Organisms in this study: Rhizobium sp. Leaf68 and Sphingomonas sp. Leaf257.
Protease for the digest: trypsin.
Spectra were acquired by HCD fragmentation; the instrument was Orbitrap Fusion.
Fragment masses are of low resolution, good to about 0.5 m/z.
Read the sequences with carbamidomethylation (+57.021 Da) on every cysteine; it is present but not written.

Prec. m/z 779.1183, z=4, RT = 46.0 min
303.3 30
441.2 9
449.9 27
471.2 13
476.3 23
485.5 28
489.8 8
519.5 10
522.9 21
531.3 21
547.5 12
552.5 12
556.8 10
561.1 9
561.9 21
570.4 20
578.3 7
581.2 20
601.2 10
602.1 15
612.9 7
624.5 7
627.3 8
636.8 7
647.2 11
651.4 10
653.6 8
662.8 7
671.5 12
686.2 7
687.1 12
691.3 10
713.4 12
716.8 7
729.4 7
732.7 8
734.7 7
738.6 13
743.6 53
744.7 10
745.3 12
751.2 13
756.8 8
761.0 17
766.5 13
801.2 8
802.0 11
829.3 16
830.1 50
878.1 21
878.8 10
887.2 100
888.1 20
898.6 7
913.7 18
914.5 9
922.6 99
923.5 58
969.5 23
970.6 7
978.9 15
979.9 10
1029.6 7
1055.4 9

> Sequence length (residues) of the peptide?
The peptide is 31 residues long.

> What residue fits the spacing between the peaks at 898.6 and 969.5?
The gap is 70.9, which matches alanine (A), residue mass 71.0.

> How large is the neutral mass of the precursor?
Applying (m/z − 1.00728) × 4 yields 3112.444 Da.

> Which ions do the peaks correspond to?
y3+ = 303.3, y5+ = 531.3, y7+ = 745.3, y14++ = 743.6, y15++ = 801.2, y16++ = 829.3, y18++ = 922.6, y19++ = 978.9, b6+ = 581.2, b9+ = 898.6, b9++ = 449.9, b10+ = 969.5, b10++ = 485.5, b14++ or y12++ = 671.5, b19-H2O++ or y17-H2O++ = 878.1, y17++ or b19++ = 887.2, b10+ iso1 = 970.6

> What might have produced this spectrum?
EVHGGTPYGASTLADGDGSRQPSQVDLDGAR - 99%

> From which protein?
NAD(P)H dehydrogenase (quinone) (NS258_15315, A0A147IRQ0, Sphingomonas sanguinis), residues 155 to 185 (shared; other genes: 1).

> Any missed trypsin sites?
1, C-terminal to R20.

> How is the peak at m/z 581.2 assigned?
That's b6+ at m/z 581.2, in other words the first 6 residues (EVHGGT), charge 1+.